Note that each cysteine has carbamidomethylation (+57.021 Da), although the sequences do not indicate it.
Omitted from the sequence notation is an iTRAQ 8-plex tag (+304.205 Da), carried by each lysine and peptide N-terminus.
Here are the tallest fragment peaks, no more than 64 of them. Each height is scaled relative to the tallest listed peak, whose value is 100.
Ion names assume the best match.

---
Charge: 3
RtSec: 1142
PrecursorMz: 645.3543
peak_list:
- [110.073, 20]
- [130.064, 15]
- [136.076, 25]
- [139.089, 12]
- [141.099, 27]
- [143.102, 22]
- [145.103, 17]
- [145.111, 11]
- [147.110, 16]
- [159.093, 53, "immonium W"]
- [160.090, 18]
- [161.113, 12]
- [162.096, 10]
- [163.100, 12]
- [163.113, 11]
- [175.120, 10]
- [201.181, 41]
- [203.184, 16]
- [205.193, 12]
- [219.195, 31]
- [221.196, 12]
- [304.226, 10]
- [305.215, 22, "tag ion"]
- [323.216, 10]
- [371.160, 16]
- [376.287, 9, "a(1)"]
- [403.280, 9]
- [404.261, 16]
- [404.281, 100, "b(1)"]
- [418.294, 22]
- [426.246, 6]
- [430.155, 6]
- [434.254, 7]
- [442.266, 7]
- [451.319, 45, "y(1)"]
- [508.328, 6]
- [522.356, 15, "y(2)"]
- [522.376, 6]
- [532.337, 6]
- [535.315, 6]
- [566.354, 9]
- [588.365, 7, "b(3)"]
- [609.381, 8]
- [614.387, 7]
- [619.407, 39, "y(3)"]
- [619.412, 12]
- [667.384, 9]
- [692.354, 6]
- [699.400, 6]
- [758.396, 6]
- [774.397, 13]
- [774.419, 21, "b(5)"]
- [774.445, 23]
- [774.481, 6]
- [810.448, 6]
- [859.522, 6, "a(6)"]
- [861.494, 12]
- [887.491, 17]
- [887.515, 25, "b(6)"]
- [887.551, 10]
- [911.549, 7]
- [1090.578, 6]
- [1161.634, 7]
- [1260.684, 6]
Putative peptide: VPSGEIWAGNPAK [confident, 99%]
Modified residues: only the fixed ones; Chemical formula: C74[13C]14H140N22[15N]2O24; Precursor error: -24.4 ppm; Matched intensity: 34%; Backbone bonds with an ion: 7 of 12; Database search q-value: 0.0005; Precursor neutral mass: 1933.041 Da; Residues the ladder does not order: P2-S3, G4-E5, W7-N10

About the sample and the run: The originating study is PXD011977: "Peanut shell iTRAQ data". Sample species: Arachis hypogaea. Recorded for this sample: run type: fraction series; material: shell; extract: high-pH reversed-phase peptide fraction; itraq channels: mixed treatment conditions. Protein digestion was performed with trypsin. For these measurements the instrument was TripleTOF 5600.